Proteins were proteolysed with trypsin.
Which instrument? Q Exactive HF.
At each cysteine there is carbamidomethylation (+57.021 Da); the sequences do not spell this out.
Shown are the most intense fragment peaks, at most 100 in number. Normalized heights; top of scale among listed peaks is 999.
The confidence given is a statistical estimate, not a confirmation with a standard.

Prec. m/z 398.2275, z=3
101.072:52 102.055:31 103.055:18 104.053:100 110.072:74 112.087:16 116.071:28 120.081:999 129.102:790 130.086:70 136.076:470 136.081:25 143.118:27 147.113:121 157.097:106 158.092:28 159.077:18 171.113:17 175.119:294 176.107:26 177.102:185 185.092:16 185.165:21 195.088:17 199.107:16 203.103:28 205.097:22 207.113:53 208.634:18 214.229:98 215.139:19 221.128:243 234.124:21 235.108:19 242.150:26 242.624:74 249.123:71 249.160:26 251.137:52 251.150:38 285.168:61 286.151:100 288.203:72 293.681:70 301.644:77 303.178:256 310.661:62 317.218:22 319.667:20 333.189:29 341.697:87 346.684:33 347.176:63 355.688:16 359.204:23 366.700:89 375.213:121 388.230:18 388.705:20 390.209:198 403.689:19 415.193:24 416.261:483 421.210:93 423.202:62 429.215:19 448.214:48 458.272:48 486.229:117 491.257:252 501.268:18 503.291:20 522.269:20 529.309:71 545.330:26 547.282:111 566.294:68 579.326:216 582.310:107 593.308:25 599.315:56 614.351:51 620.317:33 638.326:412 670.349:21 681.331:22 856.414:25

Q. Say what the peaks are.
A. y1 at 175.119, y2 at 303.178, y3 at 416.261, y3++ at 208.634, y4 at 579.326, b2++ at 129.102, b4 at 501.268, b4++ at 251.137, b5 at 614.351, y1-NH3 at 158.092, y2-H2O at 285.168, y2-NH3 at 286.151, b4-NH3++ at 242.624, imm Q at 101.072, imm E at 102.055, imm R-NH3 at 112.087, imm Y at 136.076

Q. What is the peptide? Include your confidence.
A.
* KKEDLYLQR 0.99

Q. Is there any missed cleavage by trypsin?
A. The peptide has 2, after K1 and K2.

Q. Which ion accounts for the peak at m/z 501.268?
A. You are looking at b4 at m/z 501.268, which corresponds to the first 4 residues (KKED), charge 1+.

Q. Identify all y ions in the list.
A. y1, y2, y3 and y4.